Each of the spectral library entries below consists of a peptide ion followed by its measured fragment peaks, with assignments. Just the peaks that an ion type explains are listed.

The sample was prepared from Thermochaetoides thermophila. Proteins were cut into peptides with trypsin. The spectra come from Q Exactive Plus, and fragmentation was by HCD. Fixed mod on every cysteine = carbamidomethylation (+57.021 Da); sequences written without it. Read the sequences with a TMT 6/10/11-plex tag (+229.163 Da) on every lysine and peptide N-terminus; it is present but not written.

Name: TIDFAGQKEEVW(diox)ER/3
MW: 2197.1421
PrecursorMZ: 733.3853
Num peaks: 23
175.118 61 y1
230.170 83 tag ion
304.161 42 y2
331.217 17 b1
444.301 11 b2
559.328 64 b3
621.296 15 y4
660.388 13 b8++
706.397 21 b4
711.364 12 y9++
724.916 24 b9++
727.384 50 p-H2O+++
750.341 14 y5
777.434 12 b5
789.431 69 b10++
820.417 100 y11++
838.965 50 b11++
877.935 19 y12++
934.469 15 y13++
934.969 18 y13++ isotope
939.000 15 b12-H2O++
947.997 44 b12++
1012.518 42 b13++
Match confidence: probable

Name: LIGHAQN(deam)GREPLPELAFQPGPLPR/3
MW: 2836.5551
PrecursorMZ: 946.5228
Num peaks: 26
175.118 13 y1
230.169 21 tag ion
255.144 7 y2-NH3
315.258 7 a1
343.253 17 b1
456.336 10 b2
513.358 7 b3
589.332 9 b9++
636.382 12 y6
645.337 16 b10-NH3++
650.417 8 b4
653.856 10 b10++
721.452 9 b5
849.517 9 b6
911.508 7 y8
937.516 100 y17++
940.518 12 p-H2O+++
964.038 7 b16++
964.538 40 b7
986.523 7 y18-NH3++
995.027 12 y18++
1101.592 14 b18++
1191.614 17 y22++
1248.157 22 y23++
1321.724 14 y12
1531.855 14 y14
Match confidence: confident